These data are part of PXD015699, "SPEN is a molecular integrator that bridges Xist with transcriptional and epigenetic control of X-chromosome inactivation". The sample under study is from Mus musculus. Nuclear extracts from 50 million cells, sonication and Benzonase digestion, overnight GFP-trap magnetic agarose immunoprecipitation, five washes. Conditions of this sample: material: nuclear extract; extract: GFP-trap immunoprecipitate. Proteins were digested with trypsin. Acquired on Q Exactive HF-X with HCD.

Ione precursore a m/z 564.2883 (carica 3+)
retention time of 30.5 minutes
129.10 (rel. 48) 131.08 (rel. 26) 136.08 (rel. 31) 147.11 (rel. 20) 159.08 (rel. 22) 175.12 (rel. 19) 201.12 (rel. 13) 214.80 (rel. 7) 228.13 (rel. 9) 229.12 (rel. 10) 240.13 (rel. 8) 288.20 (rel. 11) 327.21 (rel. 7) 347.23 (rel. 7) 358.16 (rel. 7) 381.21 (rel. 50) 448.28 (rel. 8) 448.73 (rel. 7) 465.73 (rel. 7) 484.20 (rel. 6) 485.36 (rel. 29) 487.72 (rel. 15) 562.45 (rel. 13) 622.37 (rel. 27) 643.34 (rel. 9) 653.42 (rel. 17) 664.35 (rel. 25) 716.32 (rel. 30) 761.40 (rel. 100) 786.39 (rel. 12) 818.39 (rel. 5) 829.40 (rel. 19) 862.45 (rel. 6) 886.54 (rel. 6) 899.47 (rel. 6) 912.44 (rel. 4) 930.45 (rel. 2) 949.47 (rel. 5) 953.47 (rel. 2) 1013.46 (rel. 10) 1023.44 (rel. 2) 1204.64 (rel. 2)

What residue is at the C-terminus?
K, lysine.

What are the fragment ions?
y1+ (147.11) | y3+ (347.23) | y4+ (448.28) | y6+ (664.35) | y7+ (761.40) | y7++ (381.21) | y8+ (862.45) | b2+ (159.08) | b7+ (716.32) | b8+ (829.40) | b9+ (930.45) | b9++ (465.73) | y1-H2O+ (129.10) | b9-H2O+ (912.44) | a2+ (131.08) | internal SL (201.12) | internal DL (229.12)

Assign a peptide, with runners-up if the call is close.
{"SAEKQGDLTPSETSLK": "99%"}

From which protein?
Terminal uridylyltransferase 4 (Tut4, B2RX14), residues 832 to 847.

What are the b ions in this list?
b2, b7, b8 and b9.

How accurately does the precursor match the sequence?
Against the calculated m/z of 564.2880, the error is +0.6 ppm.

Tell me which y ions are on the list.
y1, y3, y4, y6, y7 and y8.